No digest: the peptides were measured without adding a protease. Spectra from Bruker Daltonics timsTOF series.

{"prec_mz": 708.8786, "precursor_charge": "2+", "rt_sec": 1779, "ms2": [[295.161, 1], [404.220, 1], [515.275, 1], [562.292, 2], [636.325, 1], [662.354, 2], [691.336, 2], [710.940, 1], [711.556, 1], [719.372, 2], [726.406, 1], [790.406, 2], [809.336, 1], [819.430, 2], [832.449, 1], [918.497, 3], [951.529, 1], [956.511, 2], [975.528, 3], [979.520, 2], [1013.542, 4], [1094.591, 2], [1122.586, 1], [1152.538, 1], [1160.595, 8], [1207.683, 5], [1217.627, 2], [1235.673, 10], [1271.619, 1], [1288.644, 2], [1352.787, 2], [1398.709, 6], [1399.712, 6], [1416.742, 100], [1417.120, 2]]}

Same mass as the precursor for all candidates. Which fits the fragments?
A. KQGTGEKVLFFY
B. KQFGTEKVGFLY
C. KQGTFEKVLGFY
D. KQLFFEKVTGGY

B fits best. Looking at matched b and y ions, we get 3 for A, 14 for B, 8 for C and 3 for D.

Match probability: 99%
Annotation: 295.16 y2, 404.22 b3, 562.29 b5, 636.33 y11-NH3^2, 691.34 b6, 726.41 y6, 819.43 b7, 918.50 b8, 956.51 y8, 975.53 b9, 1013.54 y9, 1094.59 a10, 1122.59 b10, 1160.60 y10, 1207.68 a11, 1235.67 b11, 1271.62 y11-NH3, 1288.64 y11, 1416.74 precursor